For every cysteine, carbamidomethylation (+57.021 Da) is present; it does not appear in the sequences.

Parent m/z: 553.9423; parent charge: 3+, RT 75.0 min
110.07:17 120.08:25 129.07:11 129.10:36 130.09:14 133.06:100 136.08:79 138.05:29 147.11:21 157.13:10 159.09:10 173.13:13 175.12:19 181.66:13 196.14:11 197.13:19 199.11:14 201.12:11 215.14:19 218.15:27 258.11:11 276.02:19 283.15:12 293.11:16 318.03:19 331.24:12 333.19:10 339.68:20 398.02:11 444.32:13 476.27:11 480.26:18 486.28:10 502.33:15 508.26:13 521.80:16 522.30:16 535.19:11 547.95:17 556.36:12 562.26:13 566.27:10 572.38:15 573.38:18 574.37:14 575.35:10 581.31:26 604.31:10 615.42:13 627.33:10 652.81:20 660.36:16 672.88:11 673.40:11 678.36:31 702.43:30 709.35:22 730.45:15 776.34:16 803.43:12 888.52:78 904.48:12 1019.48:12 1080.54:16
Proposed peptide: EIAEHPFGTPTFTGR, probability 99%
Modifications: none; Elemental formula: C75H110N20O23; Calculated mass: 1658.8053 Da; Share of listed intensity explained: 18%; Cleavages seen: 6 of 14; Protein: Protein Rv2993c (Rv2993c, I6Y276); Residues: 31-45; Protein's organism: Mycobacterium tuberculosis; Order not fixed by the main ion series: E1-I2, A3-T9, T13-G14
Matched peaks: y6 (678.36) | y5 (581.31) | imm(F) (120.08) | y13^2 (709.35) | y6^2 (339.68) | y1 (175.12) | a2 (215.14) | y4 (480.26) | imm(H) (110.07) | b5-18 (562.26) | y3 (333.19)

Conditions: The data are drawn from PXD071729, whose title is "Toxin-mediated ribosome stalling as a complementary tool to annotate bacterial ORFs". Material from Mycobacterium tuberculosis H37Rv was analysed. Digestion of the proteins employed trypsin. The mass spectrometer used for acquisition was Orbitrap Eclipse.